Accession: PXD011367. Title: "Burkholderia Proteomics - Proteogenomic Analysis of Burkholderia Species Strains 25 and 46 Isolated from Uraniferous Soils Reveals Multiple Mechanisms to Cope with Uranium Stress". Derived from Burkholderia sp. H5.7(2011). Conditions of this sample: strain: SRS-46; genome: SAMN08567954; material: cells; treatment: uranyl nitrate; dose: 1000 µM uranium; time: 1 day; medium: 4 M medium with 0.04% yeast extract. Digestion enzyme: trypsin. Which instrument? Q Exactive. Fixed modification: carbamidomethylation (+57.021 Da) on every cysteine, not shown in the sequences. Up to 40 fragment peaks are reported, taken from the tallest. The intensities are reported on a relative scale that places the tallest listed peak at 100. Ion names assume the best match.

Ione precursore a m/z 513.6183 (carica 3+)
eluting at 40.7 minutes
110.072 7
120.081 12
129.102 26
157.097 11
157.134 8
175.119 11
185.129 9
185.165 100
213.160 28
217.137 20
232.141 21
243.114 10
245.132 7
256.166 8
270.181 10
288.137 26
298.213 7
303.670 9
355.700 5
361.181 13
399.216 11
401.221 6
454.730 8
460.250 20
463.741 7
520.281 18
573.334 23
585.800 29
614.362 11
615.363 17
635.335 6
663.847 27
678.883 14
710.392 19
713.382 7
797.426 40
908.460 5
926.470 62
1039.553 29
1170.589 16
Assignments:
110.072: H immonium
129.102: internal VG-CO
157.097: internal VG
175.119: y1+
185.165: a2+
213.160: b2+
217.137: internal MI-CO
232.141: y2+
245.132: internal MI
256.166: internal VGV
270.181: b3+
288.137: internal GVM
355.700: y6++
361.181: y3+
399.216: y7++
401.221: internal GVMI
454.730: y8-H2O++
460.250: y4+
463.741: y8++
520.281: y9++
573.334: y5+
585.800: y10++
635.335: y11++
663.847: y12++
710.392: y6+
713.382: y13++
797.426: y7+
908.460: y8-H2O+
926.470: y8+
1039.553: y9+
1170.589: y10+
Candidates: {"IVGVMIESHLVEGR": 0.99}
Modified residues: none
Theoretical neutral mass: 1537.8286 Da
Share of listed intensity explained: 87%